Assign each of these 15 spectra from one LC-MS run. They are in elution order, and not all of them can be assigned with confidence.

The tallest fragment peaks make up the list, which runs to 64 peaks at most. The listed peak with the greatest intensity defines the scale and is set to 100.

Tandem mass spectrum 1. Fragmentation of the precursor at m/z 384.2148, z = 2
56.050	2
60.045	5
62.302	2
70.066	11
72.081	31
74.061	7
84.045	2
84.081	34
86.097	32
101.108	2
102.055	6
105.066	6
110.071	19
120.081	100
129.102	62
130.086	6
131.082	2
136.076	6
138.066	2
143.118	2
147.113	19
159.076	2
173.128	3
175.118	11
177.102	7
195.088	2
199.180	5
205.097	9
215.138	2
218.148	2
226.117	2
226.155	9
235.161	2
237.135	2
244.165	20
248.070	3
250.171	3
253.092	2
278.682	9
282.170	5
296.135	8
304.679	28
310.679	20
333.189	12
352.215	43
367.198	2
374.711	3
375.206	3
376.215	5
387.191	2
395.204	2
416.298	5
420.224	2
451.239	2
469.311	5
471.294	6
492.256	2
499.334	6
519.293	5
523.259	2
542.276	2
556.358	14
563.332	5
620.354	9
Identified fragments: -
Suggested sequence: no confident match
Observed mass: 766.415 Da

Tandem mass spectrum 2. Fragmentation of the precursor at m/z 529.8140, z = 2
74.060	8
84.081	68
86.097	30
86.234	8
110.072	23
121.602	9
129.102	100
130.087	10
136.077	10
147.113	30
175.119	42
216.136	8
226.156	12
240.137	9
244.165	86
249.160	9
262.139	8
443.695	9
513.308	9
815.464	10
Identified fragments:
147.113  y1 +K
244.165  y2 +P
513.308  y5 +TPA
216.136  b2 +KS
815.464  b8
129.102  y1-H2O
130.087  y1-NH3
226.156  y2-H2O
74.060  Imm-T
84.081  Imm-K-NH3
Suggested sequence: KSKTTTPAPK (highly likely, 85%); KSAVQSTIPK (less likely, 10%)
Error: +0.3 ppm; Matched intensity: 68%; Bonds covered: 4 of 9; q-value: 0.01; Observed mass: 1057.613 Da

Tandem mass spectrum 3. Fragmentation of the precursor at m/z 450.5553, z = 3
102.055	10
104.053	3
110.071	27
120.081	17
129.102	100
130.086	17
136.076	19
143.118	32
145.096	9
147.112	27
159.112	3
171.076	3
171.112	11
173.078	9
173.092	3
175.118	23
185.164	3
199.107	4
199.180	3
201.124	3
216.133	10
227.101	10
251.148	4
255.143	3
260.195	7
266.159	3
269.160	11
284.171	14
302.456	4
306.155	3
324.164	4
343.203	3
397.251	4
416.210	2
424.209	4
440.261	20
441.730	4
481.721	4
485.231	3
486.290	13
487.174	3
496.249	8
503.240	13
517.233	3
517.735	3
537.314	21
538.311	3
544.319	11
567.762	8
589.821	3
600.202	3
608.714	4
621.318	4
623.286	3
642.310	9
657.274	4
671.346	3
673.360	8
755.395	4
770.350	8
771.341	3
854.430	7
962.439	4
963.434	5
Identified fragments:
175.118  y1 +R
424.209  y6++
962.439  y7 +D
481.721  y7++
251.148  b2 +LH
503.240  b4 +HD
485.231  b4-H2O
642.310  b5-NH3
102.055  Imm-E
104.053  Imm-M
110.071  Imm-H
Suggested sequence: LHHDRMQQER (about even, 45%); anything else (about even, 55%)
Observed mass: 1348.644 Da

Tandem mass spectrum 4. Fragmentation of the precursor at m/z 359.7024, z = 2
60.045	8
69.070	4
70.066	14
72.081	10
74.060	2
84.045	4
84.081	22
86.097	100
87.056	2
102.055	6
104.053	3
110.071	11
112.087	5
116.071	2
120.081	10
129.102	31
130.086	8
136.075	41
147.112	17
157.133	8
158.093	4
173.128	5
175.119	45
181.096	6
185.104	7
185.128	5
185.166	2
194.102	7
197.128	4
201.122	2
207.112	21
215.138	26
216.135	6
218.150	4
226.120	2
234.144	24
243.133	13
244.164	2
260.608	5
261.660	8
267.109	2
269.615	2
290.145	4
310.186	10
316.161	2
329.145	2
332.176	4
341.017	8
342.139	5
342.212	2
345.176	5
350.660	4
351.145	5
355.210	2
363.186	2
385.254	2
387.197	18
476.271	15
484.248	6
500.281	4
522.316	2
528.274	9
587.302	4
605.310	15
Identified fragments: -
Suggested sequence: none found
Observed mass: 717.390 Da

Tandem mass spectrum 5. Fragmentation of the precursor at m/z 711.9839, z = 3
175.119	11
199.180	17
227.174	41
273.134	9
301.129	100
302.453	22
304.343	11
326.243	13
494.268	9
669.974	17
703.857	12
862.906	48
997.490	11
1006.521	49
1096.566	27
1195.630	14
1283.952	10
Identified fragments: -
Suggested sequence: unassigned
Observed mass: 2132.930 Da

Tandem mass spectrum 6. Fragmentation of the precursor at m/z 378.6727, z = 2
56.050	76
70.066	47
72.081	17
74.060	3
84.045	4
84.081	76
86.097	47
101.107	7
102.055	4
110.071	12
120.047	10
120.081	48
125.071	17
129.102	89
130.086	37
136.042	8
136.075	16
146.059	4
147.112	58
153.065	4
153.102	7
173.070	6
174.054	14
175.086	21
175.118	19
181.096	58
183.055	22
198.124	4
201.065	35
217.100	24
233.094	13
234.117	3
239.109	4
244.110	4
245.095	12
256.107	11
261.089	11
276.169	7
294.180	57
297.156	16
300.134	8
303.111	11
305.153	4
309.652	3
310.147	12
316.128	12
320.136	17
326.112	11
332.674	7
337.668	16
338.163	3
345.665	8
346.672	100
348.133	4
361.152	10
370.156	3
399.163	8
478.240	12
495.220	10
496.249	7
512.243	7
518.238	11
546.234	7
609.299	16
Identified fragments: -
Suggested sequence: unknown
Observed mass: 755.331 Da

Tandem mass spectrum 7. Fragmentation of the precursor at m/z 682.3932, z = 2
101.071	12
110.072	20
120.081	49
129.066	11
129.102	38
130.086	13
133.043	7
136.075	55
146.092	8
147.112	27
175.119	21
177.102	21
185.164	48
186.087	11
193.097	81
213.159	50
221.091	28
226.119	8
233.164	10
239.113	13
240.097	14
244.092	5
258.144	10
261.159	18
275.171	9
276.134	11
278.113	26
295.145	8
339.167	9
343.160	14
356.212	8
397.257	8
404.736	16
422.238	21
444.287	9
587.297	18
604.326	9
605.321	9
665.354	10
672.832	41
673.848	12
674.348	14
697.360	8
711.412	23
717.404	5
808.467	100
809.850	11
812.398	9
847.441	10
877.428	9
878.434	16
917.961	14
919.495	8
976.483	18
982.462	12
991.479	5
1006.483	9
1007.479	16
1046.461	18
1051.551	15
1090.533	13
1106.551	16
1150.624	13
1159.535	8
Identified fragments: -
Suggested sequence: unidentified
Observed mass: 1362.772 Da
Some peaks fit a peptide that may have been co-isolated: GYGFGGGAGC(cam)LSM(ox)DQGDHLK [z=3] - y1 147.112, b2 221.091, b3 278.113, y3 397.257, y6 697.360, y9 1046.461, y10 1159.535

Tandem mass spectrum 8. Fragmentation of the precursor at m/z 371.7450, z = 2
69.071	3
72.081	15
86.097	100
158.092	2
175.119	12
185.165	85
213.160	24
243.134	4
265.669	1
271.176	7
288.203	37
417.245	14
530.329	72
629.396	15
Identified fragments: -
Suggested sequence: no peptide assigned
Observed mass: 741.475 Da

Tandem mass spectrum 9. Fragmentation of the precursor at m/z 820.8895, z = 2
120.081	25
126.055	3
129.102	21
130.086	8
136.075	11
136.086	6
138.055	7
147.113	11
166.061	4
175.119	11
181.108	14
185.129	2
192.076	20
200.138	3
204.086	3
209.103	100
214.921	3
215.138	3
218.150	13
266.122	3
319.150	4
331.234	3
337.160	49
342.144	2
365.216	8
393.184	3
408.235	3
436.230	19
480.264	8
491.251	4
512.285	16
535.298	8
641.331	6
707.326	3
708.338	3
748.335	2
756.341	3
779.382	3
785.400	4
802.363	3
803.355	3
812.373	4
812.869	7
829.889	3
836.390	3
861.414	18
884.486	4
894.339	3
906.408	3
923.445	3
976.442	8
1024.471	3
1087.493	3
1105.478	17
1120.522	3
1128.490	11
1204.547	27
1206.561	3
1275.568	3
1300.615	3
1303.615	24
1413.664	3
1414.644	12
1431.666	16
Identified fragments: -
Suggested sequence: not identified
Observed mass: 1639.764 Da
Some peaks fit a peptide that may have been co-isolated: AHQVVEDGYEFFAK [z=2] - y1 147.113, b2 209.103, y2 218.150, b3 337.160, y3 365.216, b4 436.230, y4 512.285, b5 535.298, y5 641.331, b8 836.390, y7 861.414, y8 976.442, y9 1105.478, b10 1128.490, y10 1204.547, b11 1275.568, y11 1303.615

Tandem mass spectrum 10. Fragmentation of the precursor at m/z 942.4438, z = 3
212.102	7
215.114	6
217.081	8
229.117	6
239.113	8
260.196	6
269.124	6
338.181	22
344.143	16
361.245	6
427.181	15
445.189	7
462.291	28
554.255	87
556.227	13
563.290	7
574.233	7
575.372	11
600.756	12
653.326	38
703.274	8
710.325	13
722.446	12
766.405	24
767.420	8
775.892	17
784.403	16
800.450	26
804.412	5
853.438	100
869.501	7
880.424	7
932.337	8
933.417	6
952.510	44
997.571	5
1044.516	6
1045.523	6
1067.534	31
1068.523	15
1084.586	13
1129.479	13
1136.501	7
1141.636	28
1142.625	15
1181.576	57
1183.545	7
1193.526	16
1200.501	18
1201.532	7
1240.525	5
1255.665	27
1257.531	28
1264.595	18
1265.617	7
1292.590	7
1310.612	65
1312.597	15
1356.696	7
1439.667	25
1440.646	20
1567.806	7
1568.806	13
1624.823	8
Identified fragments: -
Suggested sequence: not identified
Observed mass: 2824.310 Da
Some peaks fit a peptide that may have been co-isolated: HTGPGIM(ox)SM(ox)ANAGPNTNGSQFFITTIK [z=3] - b2 239.113, y2 260.196, y3 361.245, y4 462.291, b6 563.290, y5 575.372, b7 710.325, y6 722.446, y8 997.571, b11 1129.479, y11 1255.665, b13 1257.531, y14 1567.806, y15 1624.823

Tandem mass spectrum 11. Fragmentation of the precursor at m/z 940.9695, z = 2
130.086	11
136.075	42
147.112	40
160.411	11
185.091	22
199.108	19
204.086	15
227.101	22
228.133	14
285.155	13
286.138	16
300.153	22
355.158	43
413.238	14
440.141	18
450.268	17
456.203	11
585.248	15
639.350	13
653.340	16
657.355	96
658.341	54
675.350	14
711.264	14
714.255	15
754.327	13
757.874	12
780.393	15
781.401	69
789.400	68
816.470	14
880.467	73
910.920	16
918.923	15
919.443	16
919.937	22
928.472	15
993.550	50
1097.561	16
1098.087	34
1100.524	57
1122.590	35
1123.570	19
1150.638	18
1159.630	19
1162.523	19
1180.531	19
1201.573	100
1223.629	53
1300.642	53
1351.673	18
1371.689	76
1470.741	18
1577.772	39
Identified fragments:
653.340  y5
781.401  y6 +Q
880.467  y7 +V
993.550  y8 +I
1122.590  y9 +E
1223.629  y10 +T
789.400  y13++ +PEQ
816.470  y7-CH4SO
780.393  y13-H2O++
185.091  b2-H2O
286.138  b3-H2O
300.153  internal TTP
355.158  internal PEQ
456.203  internal TPEQ
585.248  internal PEQTE
Suggested sequence: TTTPEQTEIVQAM(ox)FLR (highly likely, 90%)
Error: -5.6 ppm; Matched intensity: 33%; Bonds covered: 7 of 15; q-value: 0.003; From protein: Methionine--tRNA ligase, cytoplasmic (100118578, A0A7M7LKN2); Location: 356-371; Observed mass: 1879.924 Da

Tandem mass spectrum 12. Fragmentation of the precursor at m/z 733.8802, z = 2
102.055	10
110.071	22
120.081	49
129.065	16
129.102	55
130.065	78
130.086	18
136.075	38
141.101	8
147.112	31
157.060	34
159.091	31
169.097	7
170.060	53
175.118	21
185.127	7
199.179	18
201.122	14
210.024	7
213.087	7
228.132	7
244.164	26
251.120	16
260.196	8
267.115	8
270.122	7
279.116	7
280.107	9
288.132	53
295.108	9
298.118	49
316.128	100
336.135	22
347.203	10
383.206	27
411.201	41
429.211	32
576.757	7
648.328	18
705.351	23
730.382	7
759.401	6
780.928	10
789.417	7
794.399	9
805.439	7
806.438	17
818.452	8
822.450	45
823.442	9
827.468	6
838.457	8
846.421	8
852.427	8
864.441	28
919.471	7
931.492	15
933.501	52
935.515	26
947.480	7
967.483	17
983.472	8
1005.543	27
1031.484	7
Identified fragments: -
Suggested sequence: unassigned
Observed mass: 1465.746 Da

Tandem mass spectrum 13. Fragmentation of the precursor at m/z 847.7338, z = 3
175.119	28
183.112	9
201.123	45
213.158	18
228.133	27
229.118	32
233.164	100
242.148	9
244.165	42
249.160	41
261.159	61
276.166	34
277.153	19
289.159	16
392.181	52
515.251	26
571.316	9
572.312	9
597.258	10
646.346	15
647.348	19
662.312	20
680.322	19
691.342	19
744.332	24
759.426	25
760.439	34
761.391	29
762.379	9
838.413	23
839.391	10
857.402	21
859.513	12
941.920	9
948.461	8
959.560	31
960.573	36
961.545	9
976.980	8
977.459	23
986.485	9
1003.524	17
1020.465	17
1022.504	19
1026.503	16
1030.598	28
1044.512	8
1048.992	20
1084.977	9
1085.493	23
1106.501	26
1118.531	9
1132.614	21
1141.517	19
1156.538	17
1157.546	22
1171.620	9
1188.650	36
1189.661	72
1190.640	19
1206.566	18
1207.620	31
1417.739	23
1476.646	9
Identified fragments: -
Suggested sequence: unidentified
Observed mass: 2540.180 Da

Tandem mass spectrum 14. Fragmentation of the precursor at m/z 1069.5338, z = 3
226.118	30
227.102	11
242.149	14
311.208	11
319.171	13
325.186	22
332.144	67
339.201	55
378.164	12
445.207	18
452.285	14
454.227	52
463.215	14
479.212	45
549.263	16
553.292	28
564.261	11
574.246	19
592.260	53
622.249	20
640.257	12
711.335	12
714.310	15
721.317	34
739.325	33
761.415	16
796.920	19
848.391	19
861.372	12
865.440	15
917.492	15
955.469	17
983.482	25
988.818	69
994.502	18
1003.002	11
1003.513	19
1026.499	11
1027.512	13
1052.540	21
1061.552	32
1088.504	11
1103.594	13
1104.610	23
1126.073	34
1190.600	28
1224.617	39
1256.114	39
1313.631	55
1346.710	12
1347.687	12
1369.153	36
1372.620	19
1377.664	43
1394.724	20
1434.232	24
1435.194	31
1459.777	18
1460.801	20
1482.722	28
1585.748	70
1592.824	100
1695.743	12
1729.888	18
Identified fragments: -
Suggested sequence: no confident match
Observed mass: 3205.580 Da

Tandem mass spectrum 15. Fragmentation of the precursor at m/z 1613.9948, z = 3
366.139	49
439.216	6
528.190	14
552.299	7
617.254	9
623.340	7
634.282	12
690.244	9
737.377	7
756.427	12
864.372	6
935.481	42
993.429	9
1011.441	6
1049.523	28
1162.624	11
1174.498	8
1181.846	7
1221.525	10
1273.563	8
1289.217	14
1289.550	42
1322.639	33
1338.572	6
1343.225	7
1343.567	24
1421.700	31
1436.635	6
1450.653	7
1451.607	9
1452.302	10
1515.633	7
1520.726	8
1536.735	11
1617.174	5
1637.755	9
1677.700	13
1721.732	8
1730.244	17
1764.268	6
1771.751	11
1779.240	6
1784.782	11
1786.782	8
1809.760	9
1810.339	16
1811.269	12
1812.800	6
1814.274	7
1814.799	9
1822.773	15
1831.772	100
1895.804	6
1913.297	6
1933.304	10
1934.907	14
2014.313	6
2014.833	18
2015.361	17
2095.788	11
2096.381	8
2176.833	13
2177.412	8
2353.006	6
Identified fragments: -
Suggested sequence: no confident match
Observed mass: 4838.963 Da

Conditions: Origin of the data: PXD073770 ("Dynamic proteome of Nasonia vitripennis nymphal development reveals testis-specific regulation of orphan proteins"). Species: Nasonia vitripennis. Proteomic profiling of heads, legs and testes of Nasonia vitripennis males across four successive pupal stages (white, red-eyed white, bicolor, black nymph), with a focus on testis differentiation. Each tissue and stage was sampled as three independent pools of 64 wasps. Peptides were produced with trypsin as the protease. MS/MS acquired on Q Exactive HF.